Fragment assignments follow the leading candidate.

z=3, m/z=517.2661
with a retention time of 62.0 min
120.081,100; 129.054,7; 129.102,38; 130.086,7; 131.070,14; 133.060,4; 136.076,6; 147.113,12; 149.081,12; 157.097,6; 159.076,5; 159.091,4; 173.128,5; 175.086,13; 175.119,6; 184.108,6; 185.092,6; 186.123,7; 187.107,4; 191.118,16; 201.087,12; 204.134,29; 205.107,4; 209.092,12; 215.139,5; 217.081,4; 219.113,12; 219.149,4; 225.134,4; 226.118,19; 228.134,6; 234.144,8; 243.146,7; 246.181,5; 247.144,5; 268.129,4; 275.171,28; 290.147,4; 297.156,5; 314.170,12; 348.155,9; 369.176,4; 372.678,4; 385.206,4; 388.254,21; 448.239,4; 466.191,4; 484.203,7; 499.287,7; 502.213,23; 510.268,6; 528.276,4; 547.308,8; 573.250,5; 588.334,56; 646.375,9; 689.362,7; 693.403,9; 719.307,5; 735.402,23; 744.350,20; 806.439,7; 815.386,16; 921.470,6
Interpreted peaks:
m/z 120.081: Imm-F
m/z 129.102: y1-H2O
m/z 130.086: y1-NH3
m/z 147.113: y1
m/z 157.097: internal PS-CO
m/z 185.092: internal PS
m/z 186.123: y2-H2O
m/z 187.107: y2-NH3
m/z 191.118: internal AF-CO
m/z 201.087: internal AE
m/z 204.134: y2
m/z 217.081: internal TD
m/z 219.113: internal AF
m/z 225.134: b2-H2O
m/z 226.118: b2-NH3
m/z 243.146: b2
m/z 275.171: y3
m/z 290.147: internal AFA
m/z 314.170: internal AEL
m/z 348.155: internal FAE
m/z 372.678: b7++
m/z 385.206: internal AELA
m/z 388.254: y4
m/z 499.287: y5-H2O
m/z 502.213: internal PSTTD
m/z 510.268: b5-H2O
m/z 528.276: b5
m/z 573.250: internal PSTTDA
m/z 588.334: y6
m/z 735.402: y7
m/z 744.350: b7
m/z 806.439: y8
m/z 815.386: b8
m/z 921.470: y9
Possible peptides:
* NKPSTTDAFAELAGK	0.99
Elemental formula: C67H108N18O24 | Calculated monoisotopic mass: 1548.7784 Da | Error: -1.2 ppm | Intensity explained: 73% | Bond coverage: 10 of 14 | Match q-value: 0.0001 | Neutral mass: 1548.776 Da | Order not fixed by the main ion series: N1-K2, P3-T5, A10-E11

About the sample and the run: Organism of origin: Marchantia polymorpha. enzyme=trypsin. MS/MS on Orbitrap Exploris 480, fragmentation by HCD.